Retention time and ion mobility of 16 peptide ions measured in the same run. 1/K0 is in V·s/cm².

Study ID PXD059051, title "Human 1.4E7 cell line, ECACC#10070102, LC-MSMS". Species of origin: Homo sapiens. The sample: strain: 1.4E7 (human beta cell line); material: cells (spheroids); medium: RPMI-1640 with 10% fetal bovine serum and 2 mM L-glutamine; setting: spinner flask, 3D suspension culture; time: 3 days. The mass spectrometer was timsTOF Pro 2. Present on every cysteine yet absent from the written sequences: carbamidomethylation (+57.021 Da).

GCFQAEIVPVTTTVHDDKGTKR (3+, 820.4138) RT 21.5 min; 1/K0 = 0.940
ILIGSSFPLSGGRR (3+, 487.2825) RT 30.0 min; 1/K0 = 0.816
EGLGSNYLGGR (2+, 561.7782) RT 19.3 min; 1/K0 = 0.850
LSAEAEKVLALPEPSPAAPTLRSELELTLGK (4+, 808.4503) RT 38.8 min; 1/K0 = 1.094
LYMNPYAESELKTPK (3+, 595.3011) RT 25.2 min; 1/K0 = 0.898
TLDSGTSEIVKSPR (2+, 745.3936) RT 14.0 min; 1/K0 = 1.059
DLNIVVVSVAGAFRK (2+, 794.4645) RT 41.3 min; 1/K0 = 1.098
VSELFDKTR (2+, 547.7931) RT 13.7 min; 1/K0 = 0.873
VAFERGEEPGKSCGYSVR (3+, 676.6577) RT 13.2 min; 1/K0 = 0.901
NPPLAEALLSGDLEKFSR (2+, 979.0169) RT 41.0 min; 1/K0 = 1.208
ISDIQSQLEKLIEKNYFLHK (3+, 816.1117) RT 40.9 min; 1/K0 = 1.017
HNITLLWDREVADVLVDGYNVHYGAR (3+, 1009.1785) RT 40.1 min; 1/K0 = 1.190
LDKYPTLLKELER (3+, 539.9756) RT 30.9 min; 1/K0 = 0.822
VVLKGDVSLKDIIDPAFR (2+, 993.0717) RT 35.9 min; 1/K0 = 1.187
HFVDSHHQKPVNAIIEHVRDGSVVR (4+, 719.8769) RT 20.8 min; 1/K0 = 0.975
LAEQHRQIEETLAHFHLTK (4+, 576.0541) RT 28.3 min; 1/K0 = 0.793